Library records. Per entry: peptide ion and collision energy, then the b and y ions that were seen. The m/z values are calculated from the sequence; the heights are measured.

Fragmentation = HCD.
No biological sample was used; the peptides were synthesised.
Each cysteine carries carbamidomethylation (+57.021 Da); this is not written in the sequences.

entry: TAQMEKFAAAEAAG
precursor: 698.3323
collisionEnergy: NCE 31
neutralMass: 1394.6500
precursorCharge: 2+
peak_list:
  147.076: 59  # y2
  173.092: 84  # b2
  218.114: 31  # y3
  301.151: 48  # b3
  347.156: 11  # y4
  432.191: 18  # b4
  454.221: 11  # b8^2+
  489.739: 57  # b9^2+
  525.258: 61  # b10^2+
  561.234: 28  # b5
  589.779: 100  # b11^2+
  625.298: 21  # b12^2+
  835.431: 8  # y9
  836.397: 18  # b7
  907.434: 49  # b8
  964.473: 10  # y10
  978.471: 66  # b9
  1049.508: 65  # b10
  1095.514: 11  # y11
  1178.551: 44  # b11
  1223.573: 14  # y12

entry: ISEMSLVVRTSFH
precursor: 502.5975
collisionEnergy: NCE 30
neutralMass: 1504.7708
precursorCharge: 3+
peak_list:
  156.077: 100  # y1
  201.123: 37  # b2
  303.145: 14  # y2
  330.166: 4  # b3
  373.701: 4  # y6^2+
  390.177: 4  # y3
  423.235: 10  # y7^2+
  461.206: 2  # b4
  479.777: 15  # y8^2+
  491.225: 7  # y4
  523.293: 47  # y9^2+
  548.238: 4  # b5
  588.813: 63  # y10^2+
  647.326: 26  # y5
  653.335: 38  # y11^2+
  661.323: 1  # b6
  696.851: 100  # y12^2+
  746.394: 55  # y6
  845.463: 63  # y7
  958.547: 28  # y8
  1045.579: 52  # y9
  1176.619: 15  # y10

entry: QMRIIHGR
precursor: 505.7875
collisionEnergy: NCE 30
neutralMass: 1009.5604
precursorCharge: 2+
peak_list:
  175.119: 100  # y1
  232.140: 20  # y2
  369.199: 57  # y3
  376.238: 13  # y6^2+
  390.221: 17  # b6^2+
  416.207: 16  # b3
  418.732: 12  # b7^2+
  482.283: 39  # y4
  595.367: 46  # y5
  642.376: 16  # b5
  779.435: 36  # b6
  836.456: 36  # b7